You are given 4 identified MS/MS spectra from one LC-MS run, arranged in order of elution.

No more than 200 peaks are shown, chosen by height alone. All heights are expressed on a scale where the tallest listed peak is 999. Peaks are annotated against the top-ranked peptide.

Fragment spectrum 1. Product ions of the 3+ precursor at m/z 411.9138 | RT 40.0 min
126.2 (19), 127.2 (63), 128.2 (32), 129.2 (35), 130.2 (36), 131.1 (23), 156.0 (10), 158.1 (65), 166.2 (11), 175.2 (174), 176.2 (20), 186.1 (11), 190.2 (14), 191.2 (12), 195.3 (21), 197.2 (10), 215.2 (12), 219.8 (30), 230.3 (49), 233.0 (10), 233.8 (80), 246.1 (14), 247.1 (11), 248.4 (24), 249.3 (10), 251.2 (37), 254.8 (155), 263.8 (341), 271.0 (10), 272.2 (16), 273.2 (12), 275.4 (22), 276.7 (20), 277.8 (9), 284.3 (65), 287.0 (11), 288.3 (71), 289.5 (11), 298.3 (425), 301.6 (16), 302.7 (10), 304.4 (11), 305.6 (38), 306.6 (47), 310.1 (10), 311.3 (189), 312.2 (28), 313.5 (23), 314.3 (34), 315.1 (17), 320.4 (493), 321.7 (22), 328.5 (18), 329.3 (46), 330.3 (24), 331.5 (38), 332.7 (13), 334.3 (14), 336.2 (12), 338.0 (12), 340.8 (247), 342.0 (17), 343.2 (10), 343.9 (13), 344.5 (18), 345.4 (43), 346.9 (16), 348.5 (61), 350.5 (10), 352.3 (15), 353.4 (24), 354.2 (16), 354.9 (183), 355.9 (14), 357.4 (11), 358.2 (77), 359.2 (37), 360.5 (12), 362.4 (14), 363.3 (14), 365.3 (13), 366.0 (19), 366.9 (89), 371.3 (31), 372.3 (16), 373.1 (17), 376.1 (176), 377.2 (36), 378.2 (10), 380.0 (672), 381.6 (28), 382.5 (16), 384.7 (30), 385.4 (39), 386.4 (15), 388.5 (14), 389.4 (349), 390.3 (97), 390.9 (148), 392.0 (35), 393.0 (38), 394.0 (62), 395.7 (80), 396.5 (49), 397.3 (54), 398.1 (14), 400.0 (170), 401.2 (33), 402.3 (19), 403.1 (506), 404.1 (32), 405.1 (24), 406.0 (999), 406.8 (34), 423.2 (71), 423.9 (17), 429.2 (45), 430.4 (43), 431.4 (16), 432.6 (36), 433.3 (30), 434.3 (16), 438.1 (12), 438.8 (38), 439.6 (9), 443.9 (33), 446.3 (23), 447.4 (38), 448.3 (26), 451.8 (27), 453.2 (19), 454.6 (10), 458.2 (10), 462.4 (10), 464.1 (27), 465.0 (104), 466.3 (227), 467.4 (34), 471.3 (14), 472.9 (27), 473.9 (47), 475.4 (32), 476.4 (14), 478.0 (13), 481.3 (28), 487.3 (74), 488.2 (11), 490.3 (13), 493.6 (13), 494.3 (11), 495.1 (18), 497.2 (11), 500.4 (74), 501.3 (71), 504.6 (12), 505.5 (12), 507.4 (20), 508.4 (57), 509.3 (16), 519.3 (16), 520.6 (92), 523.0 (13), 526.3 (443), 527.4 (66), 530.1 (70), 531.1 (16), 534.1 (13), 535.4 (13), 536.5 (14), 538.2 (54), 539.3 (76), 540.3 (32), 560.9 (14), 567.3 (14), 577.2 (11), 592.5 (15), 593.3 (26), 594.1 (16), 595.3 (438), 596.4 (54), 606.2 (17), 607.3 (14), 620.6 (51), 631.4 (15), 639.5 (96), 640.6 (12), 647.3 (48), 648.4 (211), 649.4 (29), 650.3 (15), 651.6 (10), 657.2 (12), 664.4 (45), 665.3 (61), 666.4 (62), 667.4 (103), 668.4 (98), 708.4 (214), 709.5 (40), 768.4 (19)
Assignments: 175.2 [y1 +R] | 288.3 [y2 +L] | 389.4 [y3 +T] | 526.3 [y4 +H] | 263.8 [y4++] | 639.5 [y5 +I] | 320.4 [y5++] | 329.3 [b1 +(tmt)-V] | 466.3 [b2 +H] | 595.3 [b3 +E] | 298.3 [b3++] | 708.4 [b4 +I] | 354.9 [b4++] | 254.8 [y4-H2O++] | 311.3 [y5-H2O++] | 465.0 [b6-H2O++] | 406.0 [prec-H2O+++] | 390.3 [y3 M+1] | 467.4 [b2 M+1] | 527.4 [y4 M+1] | 596.4 [b3 M+1] | 640.6 [y5 M+1] | 709.5 [b4 M+1]
Best match: (tmt)-VHEIHTLR
How sure: 99%

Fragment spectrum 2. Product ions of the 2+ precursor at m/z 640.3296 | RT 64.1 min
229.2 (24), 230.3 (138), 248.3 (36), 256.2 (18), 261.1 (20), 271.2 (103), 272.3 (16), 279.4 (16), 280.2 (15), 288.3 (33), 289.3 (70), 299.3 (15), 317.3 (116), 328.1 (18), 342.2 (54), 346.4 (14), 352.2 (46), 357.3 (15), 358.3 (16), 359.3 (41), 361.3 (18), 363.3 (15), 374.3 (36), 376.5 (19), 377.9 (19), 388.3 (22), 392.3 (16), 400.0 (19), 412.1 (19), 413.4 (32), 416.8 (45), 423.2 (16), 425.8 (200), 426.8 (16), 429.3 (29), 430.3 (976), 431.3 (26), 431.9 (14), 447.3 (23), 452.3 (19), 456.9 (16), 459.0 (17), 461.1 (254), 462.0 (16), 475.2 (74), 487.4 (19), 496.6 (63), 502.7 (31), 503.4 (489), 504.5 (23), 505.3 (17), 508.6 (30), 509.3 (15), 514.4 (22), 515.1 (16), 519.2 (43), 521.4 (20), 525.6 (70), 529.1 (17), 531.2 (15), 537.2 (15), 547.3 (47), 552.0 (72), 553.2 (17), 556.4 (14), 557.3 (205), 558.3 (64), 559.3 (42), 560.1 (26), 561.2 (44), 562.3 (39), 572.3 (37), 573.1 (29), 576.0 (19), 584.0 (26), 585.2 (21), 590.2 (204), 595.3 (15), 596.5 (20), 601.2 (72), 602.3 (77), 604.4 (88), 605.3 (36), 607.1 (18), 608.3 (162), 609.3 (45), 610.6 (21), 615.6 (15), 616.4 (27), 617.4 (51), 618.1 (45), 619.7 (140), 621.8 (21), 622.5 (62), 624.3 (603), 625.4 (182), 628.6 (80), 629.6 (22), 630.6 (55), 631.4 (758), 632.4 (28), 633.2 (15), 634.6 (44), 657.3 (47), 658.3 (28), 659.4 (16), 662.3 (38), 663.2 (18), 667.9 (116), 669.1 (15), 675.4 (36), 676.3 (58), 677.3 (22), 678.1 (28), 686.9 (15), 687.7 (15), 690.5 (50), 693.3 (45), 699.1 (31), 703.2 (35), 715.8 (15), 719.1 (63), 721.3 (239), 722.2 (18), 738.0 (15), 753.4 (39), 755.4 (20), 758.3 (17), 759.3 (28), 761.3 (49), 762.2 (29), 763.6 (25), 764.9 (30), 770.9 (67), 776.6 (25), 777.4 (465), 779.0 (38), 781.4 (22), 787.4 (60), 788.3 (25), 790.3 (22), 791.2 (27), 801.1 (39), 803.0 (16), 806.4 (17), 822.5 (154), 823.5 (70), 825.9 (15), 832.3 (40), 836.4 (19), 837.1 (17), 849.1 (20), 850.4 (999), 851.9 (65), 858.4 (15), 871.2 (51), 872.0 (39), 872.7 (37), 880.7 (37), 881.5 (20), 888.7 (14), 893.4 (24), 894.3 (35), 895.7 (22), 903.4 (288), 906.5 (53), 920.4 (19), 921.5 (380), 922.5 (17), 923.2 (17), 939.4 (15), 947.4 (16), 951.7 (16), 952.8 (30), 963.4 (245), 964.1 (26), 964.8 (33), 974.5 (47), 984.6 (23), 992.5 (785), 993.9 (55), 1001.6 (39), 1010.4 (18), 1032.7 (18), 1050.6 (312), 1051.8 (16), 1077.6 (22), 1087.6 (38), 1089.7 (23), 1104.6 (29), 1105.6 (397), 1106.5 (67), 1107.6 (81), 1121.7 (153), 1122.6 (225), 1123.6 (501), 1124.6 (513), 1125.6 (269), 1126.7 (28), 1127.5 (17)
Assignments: 359.3 [y3 +ALR] | 430.3 [y4 +A] | 690.5 [y6 +ME] | 777.4 [y7 +S] | 906.5 [y8 +E] | 963.4 [y9 +G] | 317.3 [b1 +(tmt)-S] | 374.3 [b2 +G] | 503.4 [b3 +E] | 590.2 [b4 +S] | 721.3 [b5 +M] | 850.4 [b6 +E] | 921.5 [b7 +A] | 992.5 [b8 +A] | 1105.6 [b9 +L] | 572.3 [b4-H2O] | 903.4 [b7-H2O] | 974.5 [b8-H2O] | 1087.6 [b9-H2O] | 271.2 [y2-NH3 or y5-H2O++] | 631.4 [prec-H2O++] | 431.3 [y4 M+1] | 504.5 [b3 M+1] | 722.2 [b5 M+1] | 922.5 [b7 M+1] | 1106.5 [b9 M+1]
Best match: (tmt)-SGESMEAALR
How sure: 99%

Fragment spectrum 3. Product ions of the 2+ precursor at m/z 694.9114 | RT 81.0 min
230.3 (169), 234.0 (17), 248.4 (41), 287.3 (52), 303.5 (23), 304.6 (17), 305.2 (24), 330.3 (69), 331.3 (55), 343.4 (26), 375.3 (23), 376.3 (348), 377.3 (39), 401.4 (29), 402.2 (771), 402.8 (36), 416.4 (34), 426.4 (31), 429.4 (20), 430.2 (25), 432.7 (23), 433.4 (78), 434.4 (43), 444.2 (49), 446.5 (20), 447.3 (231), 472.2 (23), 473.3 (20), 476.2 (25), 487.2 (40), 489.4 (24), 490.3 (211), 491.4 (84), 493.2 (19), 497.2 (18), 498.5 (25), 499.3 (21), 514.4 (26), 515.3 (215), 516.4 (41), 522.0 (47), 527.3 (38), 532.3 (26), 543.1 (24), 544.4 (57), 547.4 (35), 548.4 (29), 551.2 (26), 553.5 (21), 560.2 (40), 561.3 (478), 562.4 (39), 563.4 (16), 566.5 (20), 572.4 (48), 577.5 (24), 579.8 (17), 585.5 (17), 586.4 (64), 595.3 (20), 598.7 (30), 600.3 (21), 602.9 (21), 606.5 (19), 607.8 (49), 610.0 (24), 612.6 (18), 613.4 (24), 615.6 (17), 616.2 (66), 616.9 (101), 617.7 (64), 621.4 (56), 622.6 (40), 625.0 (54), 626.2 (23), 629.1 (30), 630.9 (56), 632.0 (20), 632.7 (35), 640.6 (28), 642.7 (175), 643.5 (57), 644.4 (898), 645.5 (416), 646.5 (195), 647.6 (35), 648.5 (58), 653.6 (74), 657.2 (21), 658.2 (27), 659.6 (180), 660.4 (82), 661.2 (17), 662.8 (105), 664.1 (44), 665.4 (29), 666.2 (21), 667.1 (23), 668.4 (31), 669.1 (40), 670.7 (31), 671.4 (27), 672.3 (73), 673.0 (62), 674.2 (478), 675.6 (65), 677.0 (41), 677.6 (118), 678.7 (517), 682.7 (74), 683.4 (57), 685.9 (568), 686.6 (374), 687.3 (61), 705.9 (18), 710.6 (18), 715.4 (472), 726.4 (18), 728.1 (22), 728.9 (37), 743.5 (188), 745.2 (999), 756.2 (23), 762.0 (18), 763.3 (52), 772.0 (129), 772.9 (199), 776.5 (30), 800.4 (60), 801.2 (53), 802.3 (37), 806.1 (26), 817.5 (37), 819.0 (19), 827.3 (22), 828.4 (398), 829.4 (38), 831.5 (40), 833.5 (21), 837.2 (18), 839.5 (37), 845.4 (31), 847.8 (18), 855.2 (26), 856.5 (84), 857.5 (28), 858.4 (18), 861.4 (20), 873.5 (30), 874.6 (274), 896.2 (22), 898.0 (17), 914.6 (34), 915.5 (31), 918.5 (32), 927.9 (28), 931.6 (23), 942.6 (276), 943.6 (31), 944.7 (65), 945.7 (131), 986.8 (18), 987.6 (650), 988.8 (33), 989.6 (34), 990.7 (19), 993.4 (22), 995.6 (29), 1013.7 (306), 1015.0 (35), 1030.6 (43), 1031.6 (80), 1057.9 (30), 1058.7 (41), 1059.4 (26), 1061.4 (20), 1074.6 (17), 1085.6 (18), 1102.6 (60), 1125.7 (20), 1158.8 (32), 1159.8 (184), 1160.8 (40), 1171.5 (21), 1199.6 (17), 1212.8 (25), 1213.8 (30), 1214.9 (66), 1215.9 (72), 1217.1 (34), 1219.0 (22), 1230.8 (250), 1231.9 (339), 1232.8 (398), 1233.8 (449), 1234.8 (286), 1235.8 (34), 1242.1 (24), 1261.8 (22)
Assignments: 376.3 [y1 +K(tmt)] | 447.3 [y2 +A] | 561.3 [y3 +N] | 674.2 [y4 +I] | 745.2 [y5 +A] | 874.6 [y6 +E] | 987.6 [y7 +L] | 1102.6 [y8 +D] | 287.3 [b1 +(tmt)-G] | 402.2 [b2 +D] | 515.3 [b3 +L] | 644.4 [b4 +E] | 715.4 [b5 +A] | 828.4 [b6 +I] | 942.6 [b7 +N] | 1013.7 [b8 +A] | 856.5 [y6-H2O] | 995.6 [b8-H2O] | 685.9 [prec-H2O++] | 377.3 [y1 M+1] | 516.4 [b3 M+1] | 562.4 [y3 M+1] | 645.5 [b4 M+1] | 829.4 [b6 M+1] | 943.6 [b7 M+1] | 988.8 [y7 M+1]
Best match: (tmt)-GDLEAINAK(tmt)
How sure: 99%

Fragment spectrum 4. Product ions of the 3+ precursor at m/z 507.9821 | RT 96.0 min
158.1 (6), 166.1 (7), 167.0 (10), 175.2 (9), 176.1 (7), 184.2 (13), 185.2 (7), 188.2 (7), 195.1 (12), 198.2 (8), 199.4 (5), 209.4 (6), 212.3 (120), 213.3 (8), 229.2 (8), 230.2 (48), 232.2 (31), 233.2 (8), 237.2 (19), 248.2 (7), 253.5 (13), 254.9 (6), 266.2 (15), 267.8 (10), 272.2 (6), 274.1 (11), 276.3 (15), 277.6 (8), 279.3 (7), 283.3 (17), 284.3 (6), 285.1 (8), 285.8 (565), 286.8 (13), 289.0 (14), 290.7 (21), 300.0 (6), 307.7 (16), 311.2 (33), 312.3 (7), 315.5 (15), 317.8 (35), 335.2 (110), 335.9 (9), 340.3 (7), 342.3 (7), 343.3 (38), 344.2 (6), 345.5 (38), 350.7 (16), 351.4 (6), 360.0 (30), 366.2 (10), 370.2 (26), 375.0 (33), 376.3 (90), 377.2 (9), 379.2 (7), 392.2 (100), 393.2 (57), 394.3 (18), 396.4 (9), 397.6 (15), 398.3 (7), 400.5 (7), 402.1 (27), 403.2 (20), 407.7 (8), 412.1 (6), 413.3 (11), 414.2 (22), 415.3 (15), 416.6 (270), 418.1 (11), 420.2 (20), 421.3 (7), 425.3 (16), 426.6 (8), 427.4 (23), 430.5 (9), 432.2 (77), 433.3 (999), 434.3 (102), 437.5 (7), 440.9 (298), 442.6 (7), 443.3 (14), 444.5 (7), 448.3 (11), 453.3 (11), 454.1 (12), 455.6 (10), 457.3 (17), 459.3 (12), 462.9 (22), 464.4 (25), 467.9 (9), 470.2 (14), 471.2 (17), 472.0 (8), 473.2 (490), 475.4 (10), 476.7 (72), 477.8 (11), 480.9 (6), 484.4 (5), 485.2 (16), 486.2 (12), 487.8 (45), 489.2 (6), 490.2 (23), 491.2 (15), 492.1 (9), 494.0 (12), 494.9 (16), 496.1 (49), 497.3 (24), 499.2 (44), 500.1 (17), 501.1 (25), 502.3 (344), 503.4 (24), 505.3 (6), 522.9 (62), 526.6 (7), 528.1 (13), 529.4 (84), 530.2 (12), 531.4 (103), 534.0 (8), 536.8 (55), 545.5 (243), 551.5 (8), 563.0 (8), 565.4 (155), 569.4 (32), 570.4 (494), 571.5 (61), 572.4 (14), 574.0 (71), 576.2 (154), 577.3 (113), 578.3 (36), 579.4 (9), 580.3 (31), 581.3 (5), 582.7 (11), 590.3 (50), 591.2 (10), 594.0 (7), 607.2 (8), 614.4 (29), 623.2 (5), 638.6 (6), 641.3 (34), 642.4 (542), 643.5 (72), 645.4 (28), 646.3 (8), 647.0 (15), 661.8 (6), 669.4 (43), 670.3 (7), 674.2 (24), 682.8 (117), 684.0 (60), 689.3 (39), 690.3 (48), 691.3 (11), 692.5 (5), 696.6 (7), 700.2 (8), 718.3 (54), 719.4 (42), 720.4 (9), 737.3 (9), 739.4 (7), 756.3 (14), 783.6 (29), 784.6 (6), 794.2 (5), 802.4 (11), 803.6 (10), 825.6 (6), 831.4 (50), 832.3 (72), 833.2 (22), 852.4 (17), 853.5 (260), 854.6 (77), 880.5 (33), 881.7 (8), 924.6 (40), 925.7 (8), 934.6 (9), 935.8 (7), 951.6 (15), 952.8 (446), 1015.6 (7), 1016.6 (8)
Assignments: 376.3 [y1 +K(tmt)] | 433.3 [y2 +G] | 570.4 [y3 +H] | 285.8 [y3++] | 669.4 [y4 +V] | 335.2 [y4++] | 783.6 [y5 +N] | 392.2 [y5++] | 880.5 [y6 +P] | 440.9 [y6++] | 590.3 [y8++ +WI] | 343.3 [b1 +(tmt)-L] | 529.4 [b2 +W] | 642.4 [b3 +I] | 853.5 [b5 +PN] | 545.5 [b7++ +VH] | 574.0 [b8++ +G] | 614.4 [a3] | 502.3 [prec-H2O+++] | 377.2 [y1 M+1] | 434.3 [y2 M+1] | 530.2 [b2 M+1] | 571.5 [y3 M+1] | 643.5 [b3 M+1] | 670.3 [y4 M+1] | 784.6 [y5 M+1] | 854.6 [b5 M+1] | 881.7 [y6 M+1]
Best match: (tmt)-LWIPNVHGK(tmt)
How sure: 99%

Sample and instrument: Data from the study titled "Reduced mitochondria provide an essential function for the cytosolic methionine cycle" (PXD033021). This one is from Paratrimastix pyriformis. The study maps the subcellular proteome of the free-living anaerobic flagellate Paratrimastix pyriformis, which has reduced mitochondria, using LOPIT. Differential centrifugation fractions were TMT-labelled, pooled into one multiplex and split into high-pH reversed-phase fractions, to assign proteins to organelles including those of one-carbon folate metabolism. Proteolysis was carried out with trypsin. Instrument: Orbitrap Fusion; fragmentation: CID. Fragment tolerance: 0.5 m/z.